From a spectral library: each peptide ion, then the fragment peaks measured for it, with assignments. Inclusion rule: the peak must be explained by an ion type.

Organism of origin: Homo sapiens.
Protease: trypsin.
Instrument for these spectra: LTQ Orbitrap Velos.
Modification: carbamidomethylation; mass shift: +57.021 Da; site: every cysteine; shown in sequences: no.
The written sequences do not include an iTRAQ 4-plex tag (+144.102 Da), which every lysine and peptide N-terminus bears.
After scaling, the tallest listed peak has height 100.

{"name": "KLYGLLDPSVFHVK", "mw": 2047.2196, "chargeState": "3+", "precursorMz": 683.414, "data": [[110.071,26,"immonium H"],[120.081,18,"immonium F"],[136.076,9,"immonium Y"],[145.107,12,"cleaved tag"],[167.082,10,"internal PS-H2O"],[185.092,13,"internal PS"],[264.175,29,"y3++"],[266.150,12,"internal PSV-H2O"],[284.161,8,"internal PSV"],[285.135,11,"internal FH"],[291.215,78,"y1"],[337.710,11,"y4++"],[375.742,27,"b4++"],[387.242,11,"y5++"],[390.284,70,"y2"],[430.759,12,"y6++"],[432.284,34,"b5++"],[479.286,58,"y7++"],[488.826,11,"b6++"],[527.343,59,"y3"],[530.391,7,"b2"],[546.340,100,"b7++"],[568.287,10,"internal PSVFH"],[629.376,14,"b9-H2O++"],[667.356,8,"internal PSVFHV"],[674.412,49,"y4"],[693.455,9,"b3"],[750.478,18,"b4"],[773.481,11,"y5"],[835.568,9,"a5"],[860.514,9,"y6"],[863.561,23,"b5"],[957.565,16,"y7"],[1091.672,29,"b7"]]}
Certainty: very high

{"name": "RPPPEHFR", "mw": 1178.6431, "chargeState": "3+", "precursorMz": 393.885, "data": [[110.070,100,"immonium H"],[120.080,10,"immonium F"],[145.107,16,"cleaved tag"],[175.118,33,"y1"],[230.125,19,"y3++"],[248.161,29,"b3++"],[296.686,23,"b4++"],[322.185,26,"y2"],[361.208,19,"b5++"],[381.235,14,"b2-NH3"],[388.212,16,"precursor-NH3+++"],[429.737,14,"b6++"],[459.243,45,"y3"],[570.275,10,"y4-H2O"],[588.285,25,"y4"],[685.338,39,"y5"],[693.414,9,"a5"],[721.408,20,"b5"],[782.392,9,"y6"]]}
Certainty: very high

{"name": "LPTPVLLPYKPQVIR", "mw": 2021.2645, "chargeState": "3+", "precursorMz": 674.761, "data": [[145.107,65,"cleaved tag"],[169.134,28,"internal PV-CO"],[171.113,18,"internal PT-CO"],[175.119,26,"y1"],[181.098,11,"internal PT-H2O"],[197.129,44,"internal PV"],[199.108,21,"internal PT"],[230.199,28,"a1"],[258.194,41,"b1"],[310.213,64,"internal PVL"],[395.229,23,"internal PTPV"],[423.298,15,"internal PVLL"],[438.285,10,"b3-H2O"],[456.295,24,"b3"],[508.313,23,"internal PTPVL"],[533.321,18,"internal PYK"],[572.853,100,"y8++"],[612.384,47,"y5"],[621.398,10,"internal PTPVLL"],[629.396,25,"y9++"],[652.417,39,"b5"],[685.938,13,"y10++"],[765.502,21,"b6"],[783.998,38,"y12++"],[1144.697,94,"y8"],[1257.784,21,"y9"]]}
Certainty: very high

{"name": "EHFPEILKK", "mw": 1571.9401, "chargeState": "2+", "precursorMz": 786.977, "data": [[110.071,70,"immonium H"],[145.108,60,"cleaved tag"],[199.108,10,"internal PE-CO"],[227.103,39,"internal PE"],[246.157,34,"a1"],[257.140,62,"internal HF-CO"],[274.153,76,"b1"],[285.135,35,"internal HF"],[291.215,82,"y1"],[340.188,22,"internal PEI"],[383.218,24,"a2"],[411.211,90,"b2"],[508.344,15,"y6++"],[530.285,33,"a3"],[558.281,18,"b3"],[563.413,100,"y2"],[676.497,43,"y3"],[725.469,35,"internal PEILK"],[789.582,24,"y4"],[1015.676,38,"y6"]]}
Certainty: very high

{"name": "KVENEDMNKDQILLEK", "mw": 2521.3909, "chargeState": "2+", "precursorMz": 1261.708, "data": [[145.109,26,"cleaved tag"],[244.094,4,"internal EN"],[291.217,100,"y1"],[402.250,21,"y2-H2O"],[417.309,17,"b1"],[420.260,38,"y2"],[488.384,14,"a2"],[516.294,4,"internal KDQ"],[516.376,10,"b2"],[533.346,32,"y3"],[617.427,5,"a3"],[633.315,6,"internal DMNK"],[645.418,13,"b3"],[646.429,25,"y4"],[759.459,15,"b4"],[760.907,5,"b9++"],[761.408,6,"b9++ 13C"],[818.428,34,"b10++"],[870.543,4,"y6-NH3"],[873.957,4,"b11-NH3++"],[882.456,16,"b11++"],[882.956,20,"b11++ 13C"],[888.498,7,"b5"],[1003.531,15,"b6"]]}
Certainty: very high